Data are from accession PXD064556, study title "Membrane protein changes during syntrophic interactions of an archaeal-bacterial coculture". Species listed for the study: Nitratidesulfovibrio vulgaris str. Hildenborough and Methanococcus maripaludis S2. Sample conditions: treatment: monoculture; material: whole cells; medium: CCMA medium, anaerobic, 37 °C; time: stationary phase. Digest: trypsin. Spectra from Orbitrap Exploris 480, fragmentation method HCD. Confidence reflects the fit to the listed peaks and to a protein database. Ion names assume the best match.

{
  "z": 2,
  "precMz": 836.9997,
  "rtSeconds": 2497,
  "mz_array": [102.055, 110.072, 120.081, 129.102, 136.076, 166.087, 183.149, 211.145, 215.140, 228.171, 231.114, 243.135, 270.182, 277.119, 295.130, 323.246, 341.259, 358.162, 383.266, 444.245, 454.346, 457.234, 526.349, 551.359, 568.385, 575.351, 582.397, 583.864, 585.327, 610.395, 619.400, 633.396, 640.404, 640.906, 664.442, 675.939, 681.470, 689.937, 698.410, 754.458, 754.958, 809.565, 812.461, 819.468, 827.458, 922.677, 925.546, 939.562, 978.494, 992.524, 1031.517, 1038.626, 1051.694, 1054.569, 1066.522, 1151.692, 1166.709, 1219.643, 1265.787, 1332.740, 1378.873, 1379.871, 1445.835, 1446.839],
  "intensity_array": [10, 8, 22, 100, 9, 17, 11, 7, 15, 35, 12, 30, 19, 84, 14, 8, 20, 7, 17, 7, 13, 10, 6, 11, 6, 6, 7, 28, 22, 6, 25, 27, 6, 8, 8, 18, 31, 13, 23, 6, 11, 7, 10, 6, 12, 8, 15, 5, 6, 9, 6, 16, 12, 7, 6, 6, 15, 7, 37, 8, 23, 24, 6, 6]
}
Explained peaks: 166.087: y1 +F, 295.130: y2 +E, 992.524: y8, 1219.643: y10 +NI, 1332.740: y11 +L, 1445.835: y12 +I, 228.171: b2 +VK, 341.259: b3 +I, 454.346: b4 +L, 568.385: b5 +N, 681.470: b6 +I, 809.565: b7 +K, 1051.694: b9 +LE, 526.349: b9++, 1166.709: b10 +D, 583.864: b10++, 1265.787: b11 +V, 633.396: b11++, 1378.873: b12 +I, 689.937: b12++, 754.458: b13++ +E, 277.119: y2-H2O, 211.145: b2-NH3, 323.246: b3-H2O, 551.359: b5-NH3, 664.442: b6-NH3, 575.351: b10-NH3++, 215.140: int. LE-CO, 243.135: int. LE, 358.162: int. LED, 457.234: int. LEDV, 102.055: imm E, 120.081: imm F, 1379.871: b12 isotope, 1446.839: y12 isotope
Putative peptide: VKILNIKLEDVIEF
Assignment confidence: 0.99
Elemental formula: C79H133N17O22
Backbone bonds with an ion: 11 of 13
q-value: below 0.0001
Observed mass: 1671.985 Da